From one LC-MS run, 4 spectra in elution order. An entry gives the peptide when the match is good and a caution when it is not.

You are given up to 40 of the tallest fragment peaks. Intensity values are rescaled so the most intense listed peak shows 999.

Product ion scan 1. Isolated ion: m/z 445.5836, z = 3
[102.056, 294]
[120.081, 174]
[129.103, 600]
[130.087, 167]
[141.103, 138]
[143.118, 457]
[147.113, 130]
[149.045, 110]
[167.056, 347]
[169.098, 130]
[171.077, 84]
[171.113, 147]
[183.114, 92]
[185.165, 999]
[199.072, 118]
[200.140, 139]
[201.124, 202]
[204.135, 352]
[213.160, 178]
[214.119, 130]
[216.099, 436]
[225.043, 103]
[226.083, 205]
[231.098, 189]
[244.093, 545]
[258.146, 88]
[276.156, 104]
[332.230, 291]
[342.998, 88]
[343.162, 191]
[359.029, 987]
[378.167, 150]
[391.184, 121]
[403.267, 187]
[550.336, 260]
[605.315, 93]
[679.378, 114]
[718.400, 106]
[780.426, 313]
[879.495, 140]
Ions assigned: [(147.113, "y1 +K"), (332.230, "y2 +K[+57.0215]"), (403.267, "y3 +A"), (550.336, "y4 +F"), (679.378, "y5 +E"), (780.426, "y6 +T"), (879.495, "y7 +V"), (213.160, "b2 +LV"), (129.103, "y1-18"), (130.087, "y1-17"), (185.165, "a2"), (343.162, "internal VNE"), (378.167, "internal TEF"), (102.056, "immonium E"), (120.081, "immonium F")]
Candidates, best first:
#1 LVNEVTEFAK[+57.0215]K 75%
Observed mass: 1333.729 Da

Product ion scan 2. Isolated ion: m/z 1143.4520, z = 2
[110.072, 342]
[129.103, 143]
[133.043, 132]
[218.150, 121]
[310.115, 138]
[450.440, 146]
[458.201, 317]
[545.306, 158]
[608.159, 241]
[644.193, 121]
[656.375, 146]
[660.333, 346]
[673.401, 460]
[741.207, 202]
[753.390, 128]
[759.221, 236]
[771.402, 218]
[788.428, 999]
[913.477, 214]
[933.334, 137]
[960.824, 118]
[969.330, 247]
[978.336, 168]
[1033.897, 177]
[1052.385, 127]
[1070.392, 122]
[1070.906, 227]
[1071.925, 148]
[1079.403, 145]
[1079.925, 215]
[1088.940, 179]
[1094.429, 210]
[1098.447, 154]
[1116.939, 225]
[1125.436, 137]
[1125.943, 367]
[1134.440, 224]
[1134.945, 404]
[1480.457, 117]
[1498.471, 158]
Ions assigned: [(218.150, "y2 +AK"), (673.401, "y6"), (788.428, "y7 +D"), (644.193, "b5"), (759.221, "b6 +D"), (1498.471, "b12"), (978.336, "b16^2"), (1070.392, "b18^2 +LA"), (129.103, "y1-18"), (656.375, "y6-17"), (771.402, "y7-17"), (741.207, "b6-18"), (1480.457, "b12-18"), (969.330, "b16-18^2"), (1134.440, "prec-18^2"), (1134.945, "prec-17^2"), (310.115, "internal HGD"), (458.201, "internal ADDR"), (110.072, "immonium H"), (133.043, "immonium C(cam)")]
Candidates, best first:
#1 EC[+57.0215]C[+57.0215]HGDLLEC[+57.0215]ADDRADLAK, carrying a calcium ion in place of two protons (+37.947 Da) at an undetermined site 40%
Observed mass: 2284.889 Da

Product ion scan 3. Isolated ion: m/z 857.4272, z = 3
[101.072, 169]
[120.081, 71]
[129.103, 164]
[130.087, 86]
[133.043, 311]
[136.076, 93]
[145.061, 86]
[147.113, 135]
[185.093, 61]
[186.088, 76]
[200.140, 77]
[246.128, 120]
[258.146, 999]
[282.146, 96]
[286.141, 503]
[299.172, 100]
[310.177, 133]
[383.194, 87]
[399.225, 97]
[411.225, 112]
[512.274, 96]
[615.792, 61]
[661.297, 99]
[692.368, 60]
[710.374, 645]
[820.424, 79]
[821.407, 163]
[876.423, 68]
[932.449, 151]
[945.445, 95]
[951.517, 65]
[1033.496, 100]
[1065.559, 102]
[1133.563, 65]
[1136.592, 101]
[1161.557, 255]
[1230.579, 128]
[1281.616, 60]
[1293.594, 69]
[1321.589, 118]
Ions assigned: [(147.113, "y1 +K"), (310.177, "y2 +Y"), (411.225, "y3 +T"), (512.274, "y4 +T"), (710.374, "y6 +PT"), (951.517, "y8 +LQ"), (1065.559, "y9 +N"), (1136.592, "y10 +A"), (286.141, "b2 +[+57.0215]-DL"), (399.225, "b3 +L"), (932.449, "b7"), (1033.496, "b8 +T"), (1161.557, "b9 +Q"), (1321.589, "b10 +C[+57.0215]"), (661.297, "b10^2"), (129.103, "y1-18"), (130.087, "y1-17"), (692.368, "y6-18"), (820.424, "y7-18"), (821.407, "y7-17"), (145.061, "a1"), (258.146, "a2"), (1133.563, "a9"), (1293.594, "a10"), (186.088, "internal AN"), (299.172, "internal LAN"), (101.072, "immonium Q"), (120.081, "immonium F"), (133.043, "immonium C(cam)"), (136.076, "immonium Y")]
Candidates, best first:
#1 [+57.0215]-DLLFRDDTQC[+57.0215]LANLQPTTTYK 65%
#2 D[+57.0215]LLFRDDTQC[+57.0215]LANLQPTTTYK 5%
Observed mass: 2569.260 Da

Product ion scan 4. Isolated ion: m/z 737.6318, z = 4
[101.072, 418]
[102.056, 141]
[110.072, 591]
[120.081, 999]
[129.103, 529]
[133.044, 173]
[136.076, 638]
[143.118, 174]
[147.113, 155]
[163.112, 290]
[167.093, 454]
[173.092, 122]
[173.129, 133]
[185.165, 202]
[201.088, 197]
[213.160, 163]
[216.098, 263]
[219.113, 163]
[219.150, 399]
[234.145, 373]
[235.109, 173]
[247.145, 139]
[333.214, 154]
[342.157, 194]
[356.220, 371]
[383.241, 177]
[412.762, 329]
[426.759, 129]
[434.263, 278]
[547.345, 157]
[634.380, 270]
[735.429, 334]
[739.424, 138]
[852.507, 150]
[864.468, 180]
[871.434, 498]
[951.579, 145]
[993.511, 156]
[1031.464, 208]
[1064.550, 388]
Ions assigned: [(147.113, "y1 +K"), (383.241, "y3 +HV"), (871.434, "y7"), (1031.464, "y8 +C[+57.0215]"), (342.157, "b2 +H[+57.0215]F"), (739.424, "b6"), (247.145, "b6^3"), (852.507, "b7 +L"), (426.759, "b7^2"), (951.579, "b8 +V"), (129.103, "y1-18"), (167.093, "a1"), (185.165, "internal LV-28"), (213.160, "internal LV"), (216.098, "internal SQ"), (219.113, "internal AF"), (235.109, "internal FS"), (101.072, "immonium Q"), (102.056, "immonium E"), (110.072, "immonium H"), (120.081, "immonium F"), (133.044, "immonium C(cam)"), (136.076, "immonium Y")]
Candidates, best first:
#1 H[+57.0215]FKGLVLVAFSQYLQQC[+57.0215]PFEDHVK 30%
#2 [+57.0215]-HFKGLVLVAFSQYLQQC[+57.0215]PFEDHVK 5%
Observed mass: 2946.498 Da

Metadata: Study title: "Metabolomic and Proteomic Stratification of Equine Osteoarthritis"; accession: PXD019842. The sample analysed here came from Equus caballus. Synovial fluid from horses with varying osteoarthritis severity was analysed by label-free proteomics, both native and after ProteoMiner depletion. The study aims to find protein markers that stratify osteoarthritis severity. The sample: material: synovial fluid; extract: native (no depletion). Digestion: trypsin. Data were collected on Q Exactive.